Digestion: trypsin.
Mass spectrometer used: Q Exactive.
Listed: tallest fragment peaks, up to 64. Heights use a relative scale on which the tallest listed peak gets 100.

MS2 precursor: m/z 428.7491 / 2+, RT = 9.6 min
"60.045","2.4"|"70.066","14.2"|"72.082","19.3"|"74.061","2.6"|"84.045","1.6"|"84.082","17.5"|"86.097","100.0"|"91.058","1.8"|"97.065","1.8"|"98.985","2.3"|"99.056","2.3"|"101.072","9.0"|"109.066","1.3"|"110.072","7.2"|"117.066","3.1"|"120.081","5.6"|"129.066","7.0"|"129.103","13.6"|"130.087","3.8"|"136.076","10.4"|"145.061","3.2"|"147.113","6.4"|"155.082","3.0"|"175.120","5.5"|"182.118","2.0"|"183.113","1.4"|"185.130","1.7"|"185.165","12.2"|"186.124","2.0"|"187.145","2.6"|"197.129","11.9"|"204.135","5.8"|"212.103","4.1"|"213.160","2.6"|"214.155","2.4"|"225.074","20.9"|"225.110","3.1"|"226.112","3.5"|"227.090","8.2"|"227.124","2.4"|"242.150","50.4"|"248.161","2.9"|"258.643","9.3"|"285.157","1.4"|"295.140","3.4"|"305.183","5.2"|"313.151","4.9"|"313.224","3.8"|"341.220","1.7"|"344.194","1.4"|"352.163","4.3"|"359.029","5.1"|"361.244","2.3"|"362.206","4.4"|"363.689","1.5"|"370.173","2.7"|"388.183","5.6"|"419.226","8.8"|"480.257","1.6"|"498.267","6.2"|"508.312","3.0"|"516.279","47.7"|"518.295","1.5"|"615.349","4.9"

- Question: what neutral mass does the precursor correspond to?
  855.484 Da; that is (m/z − 1.00728) times 2.

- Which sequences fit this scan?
  GALVPGGTGK
Confidence: very high

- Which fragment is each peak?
  86.097  imm. L/I
242.150  b3
516.279  y6
72.082  imm. V
84.082  imm. K-17
70.066  imm. P
129.103  y1-18
185.165  int(LV-28)
197.129  int(VP)
258.643  y6(2+)
101.072  a2
419.226  y5
129.066  b2
147.113  y1
498.267  y6-18
204.135  y2
305.183  y3
313.151  int(PGGT)
615.349  y7
362.206  y4
212.103  int(PGG)
130.087  y1-17
313.224  a4
155.082  int(PG)
370.173  int(PGGTG)
74.061  imm. T
213.160  int(LV)
214.155  a3
186.124  y2-18
185.130  int(AL)
341.220  b4
344.194  y4-18

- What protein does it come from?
  Iron(III) dicitrate transport protein FecA (fecA, A0A0K2G9R9), residues 72 to 81.

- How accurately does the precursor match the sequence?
  The error is +2.6 ppm relative to the theoretical m/z of 428.7480.